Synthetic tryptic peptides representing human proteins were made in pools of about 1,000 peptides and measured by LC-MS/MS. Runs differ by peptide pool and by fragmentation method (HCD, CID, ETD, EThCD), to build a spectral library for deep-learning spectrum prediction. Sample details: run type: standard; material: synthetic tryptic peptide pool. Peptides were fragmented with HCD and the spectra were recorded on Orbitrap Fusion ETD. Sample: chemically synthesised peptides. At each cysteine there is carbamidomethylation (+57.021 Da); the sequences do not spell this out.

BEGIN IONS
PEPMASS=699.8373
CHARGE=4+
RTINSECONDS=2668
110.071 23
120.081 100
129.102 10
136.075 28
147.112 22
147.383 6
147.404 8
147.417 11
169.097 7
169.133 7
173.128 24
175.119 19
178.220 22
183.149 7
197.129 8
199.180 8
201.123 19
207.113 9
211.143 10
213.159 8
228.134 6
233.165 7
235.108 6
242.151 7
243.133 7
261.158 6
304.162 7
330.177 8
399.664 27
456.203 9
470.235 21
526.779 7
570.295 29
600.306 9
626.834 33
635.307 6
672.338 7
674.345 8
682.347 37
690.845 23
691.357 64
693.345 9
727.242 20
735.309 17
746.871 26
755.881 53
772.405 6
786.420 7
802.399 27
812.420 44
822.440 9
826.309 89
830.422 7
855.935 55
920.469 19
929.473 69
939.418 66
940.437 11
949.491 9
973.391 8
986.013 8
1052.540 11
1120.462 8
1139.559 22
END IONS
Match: AEHNDCVIFSLEELSLHQQEIER
Confidence in the match: high
Mods: only the fixed ones; Formula: C119H186N34O42S; Theoretical neutral mass: 2795.3185 Da; Mass error: +0.6 ppm; Intensity explained: 61%; Bonds covered: 14 of 22; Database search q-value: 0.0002; Residues whose order the peaks leave open: A1-C6, I8-F9, Q19-I21
Labelled peaks:
m/z 175.119: y1 +R
m/z 304.162: y2 +E
m/z 674.345: y5 +QEI
m/z 802.399: y6 +Q
m/z 470.235: y7^2 +H
m/z 1052.540: y8 +L
m/z 526.779: y8^2
m/z 1139.559: y9 +S
m/z 570.295: y9^2
m/z 626.834: y10^2 +L
m/z 691.357: y11^2 +E
m/z 755.881: y12^2 +E
m/z 812.420: y13^2 +L
m/z 855.935: y14^2 +S
m/z 986.013: y16^2 +IF
m/z 727.242: b6
m/z 826.309: b7 +V
m/z 682.347: y11-18^2
m/z 746.871: y12-18^2
m/z 173.128: int SL-28
m/z 201.123: int SL
m/z 207.113: int FS-28
m/z 213.159: int VI
m/z 233.165: int IF-28
m/z 235.108: int FS
m/z 243.133: int LE
m/z 261.158: int IF
m/z 110.071: immonium H
m/z 120.081: immonium F